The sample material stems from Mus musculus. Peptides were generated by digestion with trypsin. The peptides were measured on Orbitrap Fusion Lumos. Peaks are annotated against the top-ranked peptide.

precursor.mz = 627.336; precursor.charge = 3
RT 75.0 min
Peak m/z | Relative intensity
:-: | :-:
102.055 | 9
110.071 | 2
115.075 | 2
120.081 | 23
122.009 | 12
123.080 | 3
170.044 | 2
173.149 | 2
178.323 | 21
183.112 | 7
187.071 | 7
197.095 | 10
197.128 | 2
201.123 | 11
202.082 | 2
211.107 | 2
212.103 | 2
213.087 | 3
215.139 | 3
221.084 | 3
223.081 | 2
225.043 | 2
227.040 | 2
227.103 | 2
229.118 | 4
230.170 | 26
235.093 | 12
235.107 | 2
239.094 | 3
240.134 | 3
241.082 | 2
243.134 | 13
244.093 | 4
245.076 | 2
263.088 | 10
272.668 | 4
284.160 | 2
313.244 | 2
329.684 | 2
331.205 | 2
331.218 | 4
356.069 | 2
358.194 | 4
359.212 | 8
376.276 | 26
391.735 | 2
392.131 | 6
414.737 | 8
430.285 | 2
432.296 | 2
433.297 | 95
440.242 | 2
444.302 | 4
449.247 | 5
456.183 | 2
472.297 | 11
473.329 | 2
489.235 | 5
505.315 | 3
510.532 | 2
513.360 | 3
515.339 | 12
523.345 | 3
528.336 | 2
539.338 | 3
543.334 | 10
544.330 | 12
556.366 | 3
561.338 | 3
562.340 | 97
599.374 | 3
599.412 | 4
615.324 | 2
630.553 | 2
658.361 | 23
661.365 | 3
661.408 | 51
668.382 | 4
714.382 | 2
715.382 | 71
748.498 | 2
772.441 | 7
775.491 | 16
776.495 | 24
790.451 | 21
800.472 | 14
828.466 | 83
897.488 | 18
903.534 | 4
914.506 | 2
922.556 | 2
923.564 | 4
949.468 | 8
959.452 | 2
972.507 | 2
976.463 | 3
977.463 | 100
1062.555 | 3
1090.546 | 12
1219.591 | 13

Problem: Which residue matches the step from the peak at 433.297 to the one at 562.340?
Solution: A difference of 129.043 is observed; it matches glutamate (E), residue mass 129.043.

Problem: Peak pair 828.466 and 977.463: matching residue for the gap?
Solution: Observed 148.997, residue mass 148.997, matched to cysteine (C) with methylthio (MMTS) blocking.

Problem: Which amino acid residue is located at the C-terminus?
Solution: K = lysine.

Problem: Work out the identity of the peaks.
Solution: y(1) (376.28), y(2) (433.30), y(3) (562.34), y(4) (661.41), y(4)++ (331.21), y(5) (790.45), y(6) (903.53), b(1) (359.21), b(2) (472.30), b(3) (543.33), b(4) (658.36), b(5) (715.38), b(6) (828.47), b(7) (977.46), b(8) (1090.55), b(9) (1219.59), y(3)-H2O (544.33), y(3)-H2O++ (272.67), y(5)-H2O (772.44), b(7)-H2O (959.45), a(1) (331.22), a(2) (444.30), a(3) (515.34), a(6) (800.47), a(7) (949.47), a(8) (1062.56), internal-AD (187.07), internal-EV-CO (201.12), internal-EV-H2O (211.11), internal-LE-CO (215.14), internal-EV (229.12), internal-LC[Methylthio]-CO (235.09), internal-LE (243.13), internal-ADG (244.09), internal-LC[Methylthio] (263.09), internal-C[Methylthio]LE (392.13), immonium E (102.06), tag ion (230.17)

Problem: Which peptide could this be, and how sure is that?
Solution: [TMT6plex]-EIADGLC[Methylthio]LEVEGK[TMT6plex]
Estimated probability: 99%

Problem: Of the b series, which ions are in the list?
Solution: b1, b2, b3, b4, b5, b6, b7, b8 and b9.